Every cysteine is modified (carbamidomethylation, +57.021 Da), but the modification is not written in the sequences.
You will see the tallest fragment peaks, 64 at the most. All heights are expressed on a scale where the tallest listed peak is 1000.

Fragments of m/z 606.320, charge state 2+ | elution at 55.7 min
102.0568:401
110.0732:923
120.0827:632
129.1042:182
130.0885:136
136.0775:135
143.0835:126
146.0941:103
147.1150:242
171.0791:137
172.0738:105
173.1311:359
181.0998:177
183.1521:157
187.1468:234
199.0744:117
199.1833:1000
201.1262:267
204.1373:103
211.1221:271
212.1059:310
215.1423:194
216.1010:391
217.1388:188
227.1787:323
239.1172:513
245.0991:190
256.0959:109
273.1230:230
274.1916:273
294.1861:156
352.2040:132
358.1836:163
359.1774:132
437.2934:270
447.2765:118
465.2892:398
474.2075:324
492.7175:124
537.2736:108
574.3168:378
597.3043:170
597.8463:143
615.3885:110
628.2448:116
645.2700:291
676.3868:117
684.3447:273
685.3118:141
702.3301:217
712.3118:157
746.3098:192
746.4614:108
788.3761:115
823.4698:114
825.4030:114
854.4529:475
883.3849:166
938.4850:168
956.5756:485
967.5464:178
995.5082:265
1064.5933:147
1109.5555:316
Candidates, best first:
- M[Oxidation]PLGIFNFEK | 0.98
Modified residues: oxidation on M1; Chemical formula: C57H86N12O15S; Calculated monoisotopic mass: 1210.6056 Da; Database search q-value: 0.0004; Precursor neutral mass: 1210.625 Da
Fragment ions:
immonium E 102.06
immonium F 120.08
y1-H2O 129.10
y1-NH3 130.09
y1 147.12
b2-CH4SO 181.10
b2 245.10
b3-CH4SO 294.19
b3 358.18
y4 537.27
precursor-CH4SO++ 574.32
y5 684.34
y7 854.45
y8 967.55
y9 1064.59

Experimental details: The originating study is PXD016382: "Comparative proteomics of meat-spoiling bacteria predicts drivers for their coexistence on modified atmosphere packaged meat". The sample: material: bacterial cells; medium: meat simulation medium; time: exponential growth phase. Proteins were subjected to digestion with trypsin. These are HCD spectra acquired on Q Exactive HF-X.